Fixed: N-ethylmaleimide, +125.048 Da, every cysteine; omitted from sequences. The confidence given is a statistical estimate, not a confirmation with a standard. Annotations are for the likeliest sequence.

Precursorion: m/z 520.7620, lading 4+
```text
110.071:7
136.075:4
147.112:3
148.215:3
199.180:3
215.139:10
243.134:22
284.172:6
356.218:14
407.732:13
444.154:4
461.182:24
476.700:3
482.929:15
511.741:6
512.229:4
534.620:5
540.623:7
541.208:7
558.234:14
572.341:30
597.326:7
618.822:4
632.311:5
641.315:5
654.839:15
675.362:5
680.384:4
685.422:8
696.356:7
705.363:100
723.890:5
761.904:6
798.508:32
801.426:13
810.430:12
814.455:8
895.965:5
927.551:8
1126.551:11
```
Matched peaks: {"H immonium": 110.071, "y1": 147.112, "int. LT": 215.139, "y2": 284.172, "b5-NH3": 444.154, "b5": 461.182, "y13(3+)": 540.623, "b6-NH3": 541.208, "b6": 558.234, "y9(2+)": 597.326, "y10(2+)": 654.839, "y5": 680.384, "y11-H2O(2+)": 696.356, "y11(2+)": 705.363, "y12(2+)": 761.904, "y13-H2O(2+)": 801.426, "y13(2+)": 810.430, "y15(2+)": 895.965}
Peptide call: MSAGNPLTDEDRIPWLHK
Conf.: 99%
PTMs: none | Formula: C91H142N26O28S | Share of listed intensity explained: 54% | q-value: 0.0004

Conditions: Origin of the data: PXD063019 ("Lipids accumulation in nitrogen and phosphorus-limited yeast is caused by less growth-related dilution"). The study's record names Yarrowia lipolytica and Rhodotorula toruloides. The protein sample was treated with trypsin for digestion. Fragmented by HCD.